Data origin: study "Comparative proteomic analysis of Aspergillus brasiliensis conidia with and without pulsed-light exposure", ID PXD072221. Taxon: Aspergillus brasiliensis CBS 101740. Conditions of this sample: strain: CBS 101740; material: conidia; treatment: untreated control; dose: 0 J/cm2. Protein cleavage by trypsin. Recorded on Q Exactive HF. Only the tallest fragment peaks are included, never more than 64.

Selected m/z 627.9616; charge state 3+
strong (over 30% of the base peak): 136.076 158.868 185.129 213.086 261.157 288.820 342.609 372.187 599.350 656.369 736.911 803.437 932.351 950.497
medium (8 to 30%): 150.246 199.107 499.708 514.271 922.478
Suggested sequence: M(+15.99)GEGTEPDVFFGPLQNK
Estimated probability: 0.90
Modifications: oxidation on M1
Molecular formula: C83H124N20O28S
Monoisotopic mass: 1880.8615 Da
Mass error: +0.8 ppm
Cleavages seen: 5 of 16
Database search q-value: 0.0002
Observed mass: 1880.863 Da
Assignments: 213.086 is internal-PD, 261.157 is y2, 372.187 is y3-17, 599.350 is y5, 656.369 is y6, 803.437 is y7, 932.351 is b9, 950.497 is y8